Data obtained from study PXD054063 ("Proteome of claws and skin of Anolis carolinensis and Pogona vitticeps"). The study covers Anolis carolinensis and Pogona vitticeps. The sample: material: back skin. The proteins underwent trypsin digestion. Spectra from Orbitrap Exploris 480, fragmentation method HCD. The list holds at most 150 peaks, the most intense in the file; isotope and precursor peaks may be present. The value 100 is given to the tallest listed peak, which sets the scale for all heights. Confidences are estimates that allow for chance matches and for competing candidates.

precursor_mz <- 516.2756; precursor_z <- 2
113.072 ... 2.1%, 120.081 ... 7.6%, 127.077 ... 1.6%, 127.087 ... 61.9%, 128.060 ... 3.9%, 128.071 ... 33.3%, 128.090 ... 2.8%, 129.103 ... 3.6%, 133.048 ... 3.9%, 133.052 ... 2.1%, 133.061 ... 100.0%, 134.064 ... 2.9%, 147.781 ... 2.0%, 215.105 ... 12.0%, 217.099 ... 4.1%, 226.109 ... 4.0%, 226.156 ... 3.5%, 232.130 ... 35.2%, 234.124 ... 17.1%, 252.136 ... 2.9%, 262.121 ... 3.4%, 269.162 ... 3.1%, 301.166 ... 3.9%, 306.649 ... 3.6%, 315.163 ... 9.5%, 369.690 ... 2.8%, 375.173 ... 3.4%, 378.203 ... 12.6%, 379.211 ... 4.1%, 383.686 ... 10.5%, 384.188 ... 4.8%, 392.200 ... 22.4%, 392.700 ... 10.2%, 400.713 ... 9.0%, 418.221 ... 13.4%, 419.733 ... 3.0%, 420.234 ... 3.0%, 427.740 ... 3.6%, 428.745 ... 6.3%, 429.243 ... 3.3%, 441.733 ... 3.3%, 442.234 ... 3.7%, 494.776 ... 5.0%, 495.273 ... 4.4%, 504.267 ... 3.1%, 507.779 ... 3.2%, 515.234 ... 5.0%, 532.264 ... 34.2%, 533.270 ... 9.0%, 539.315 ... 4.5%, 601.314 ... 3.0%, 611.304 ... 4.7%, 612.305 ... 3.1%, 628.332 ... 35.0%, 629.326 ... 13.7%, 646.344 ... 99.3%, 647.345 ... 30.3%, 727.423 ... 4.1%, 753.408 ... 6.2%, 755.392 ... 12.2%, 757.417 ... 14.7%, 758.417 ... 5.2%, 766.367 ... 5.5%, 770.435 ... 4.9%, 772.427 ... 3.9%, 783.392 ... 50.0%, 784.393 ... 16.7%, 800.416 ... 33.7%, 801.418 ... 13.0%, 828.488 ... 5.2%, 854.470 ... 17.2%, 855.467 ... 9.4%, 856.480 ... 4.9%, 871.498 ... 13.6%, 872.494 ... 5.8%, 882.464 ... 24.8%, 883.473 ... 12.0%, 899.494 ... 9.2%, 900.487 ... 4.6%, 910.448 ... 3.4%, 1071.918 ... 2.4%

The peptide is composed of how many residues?
8 residues long.

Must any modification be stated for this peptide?
Yes: carbamylation on K6.

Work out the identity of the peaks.
120.081 is imm F; 133.061 is y1; 134.064 is y1 isotope; 215.105 is y2-NH3; 232.130 is y2; 234.124 is a2; 262.121 is b2; 269.162 is internal-PK[Carbamyl]; 306.649 is b5-NH3++; 315.163 is b5++; 392.200 is b6-NH3++; 392.700 is b6-NH3++ isotope; 400.713 is b6++; 418.221 is b3; 441.733 is b7-NH3++; 442.234 is b7-NH3++ isotope; 504.267 is a4; 532.264 is b4; 533.270 is b4 isotope; 611.304 is b5-H2O; 612.305 is b5-H2O isotope; 629.326 is b5; 753.408 is y6-NH3; 770.435 is y6; 772.427 is a6; 783.392 is b6-NH3; 784.393 is b6-NH3 isotope; 800.416 is b6; 801.418 is b6 isotope; 871.498 is a7; 872.494 is a7 isotope; 882.464 is b7-NH3; 883.473 is b7-NH3 isotope; 899.494 is b7

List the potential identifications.
NFRNPK[Carbamyl]VN [0.90]